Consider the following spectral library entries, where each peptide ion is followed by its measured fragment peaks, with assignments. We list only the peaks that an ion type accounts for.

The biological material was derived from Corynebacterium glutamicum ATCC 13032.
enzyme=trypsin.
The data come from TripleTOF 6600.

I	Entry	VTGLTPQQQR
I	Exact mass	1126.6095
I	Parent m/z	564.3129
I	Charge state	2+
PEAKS
1028.536  111 (y(9))
1010.533  33 (y(9)-H2O)
927.506  331 (y(8))
910.464  33 (y(8)-NH3)
870.482  33 (y(7))
757.398  284 (y(6))
740.372  24 (y(6)-NH3)
656.347  1000 (y(5))
639.323  127 (y(5)-NH3)
559.305  86 (y(4))
542.266  60 (y(4)-NH3)
455.227  68 (internal-TPQQ)
431.234  69 (y(3))
414.213  63 (y(3)-NH3)
286.148  75 (y(2)-NH3)
272.160  60 (internal-TGL)
258.150  71 (b(3))
240.133  376 (b(3)-H2O)
226.118  238 (internal-PQ)
183.111  95 (b(2)-H2O)
173.129  131 (a(2))
171.112  42 (internal-GL)
158.093  44 (y(1)-NH3)
//
ID confidence: 99%

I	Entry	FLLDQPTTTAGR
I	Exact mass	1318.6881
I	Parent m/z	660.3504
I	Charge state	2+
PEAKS
1059.525  61 (y(10))
946.445  470 (y(9))
831.437  474 (y(8))
814.401  409 (y(8)-NH3)
703.366  1000 (y(7))
685.358  143 (y(7)-H2O)
505.282  61 (y(5))
343.191  79 (y(7)-H2O++)
286.152  100 (y(3)-NH3)
261.160  286 (b(2))
233.165  931 (a(2))
175.120  225 (y(1))
158.094  82 (y(1)-NH3)
157.109  108 (y(1)-H2O)
120.081  995 (imm F)
//
ID confidence: 99%